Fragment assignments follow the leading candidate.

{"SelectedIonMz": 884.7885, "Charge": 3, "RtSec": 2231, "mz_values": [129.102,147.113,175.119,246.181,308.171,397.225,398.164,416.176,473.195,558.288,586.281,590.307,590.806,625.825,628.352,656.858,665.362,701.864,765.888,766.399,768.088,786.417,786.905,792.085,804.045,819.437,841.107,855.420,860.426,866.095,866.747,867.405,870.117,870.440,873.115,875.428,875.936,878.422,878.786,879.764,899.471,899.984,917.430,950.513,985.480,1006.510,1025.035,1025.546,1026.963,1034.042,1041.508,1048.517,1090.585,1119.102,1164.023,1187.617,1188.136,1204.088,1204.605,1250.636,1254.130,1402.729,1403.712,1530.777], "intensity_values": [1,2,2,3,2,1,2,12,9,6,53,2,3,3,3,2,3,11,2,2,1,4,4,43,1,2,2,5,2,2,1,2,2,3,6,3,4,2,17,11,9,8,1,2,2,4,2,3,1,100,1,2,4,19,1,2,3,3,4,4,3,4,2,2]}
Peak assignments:
y1+ 147.113
y2+ 246.181
y8+ 1006.510
y12+ 1402.729
y12++ 701.864
y14+ 1530.777
y14++ 765.888
y17++ 899.471
y20++ 1034.042
y21++ 1090.585
y22++ 1119.102
y23++ 1187.617
y23+++ 792.085
y24+++ 841.107
b3+ 416.176
b4+ 473.195
b5+ 586.281
b8+ 855.420
b12++ 590.307
b13+ 1250.636
b13++ 625.825
b23++ 1204.088
y1-H2O+ 129.102
y20-H2O++ 1025.035
b3-H2O+ 398.164
a5+ 558.288
precursor-H2O+++ 878.786
int HGI 308.171
y20-H2O++ isotope 1025.546
Leading candidate: MFHGIPATPGIGAPGNKPELYEEVK
Confidence: very likely
Modifications: none; Elemental formula: C121H186N30O35S; Error: +0.7 ppm; Matched intensity: 77%; Cleavages seen: 12 of 24; Observed mass: 2651.344 Da

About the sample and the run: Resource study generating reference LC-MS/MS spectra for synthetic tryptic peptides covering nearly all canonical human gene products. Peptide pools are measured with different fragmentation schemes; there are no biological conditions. Pools of synthetic human tryptic peptides analysed by 1 h LC-MS/MS on an Orbitrap Fusion ETD with multiple fragmentation schemes (three HCD scans, or two ion trap plus two HCD scans). Note that fragmentation was by HCD. The sample consists of synthetic peptides.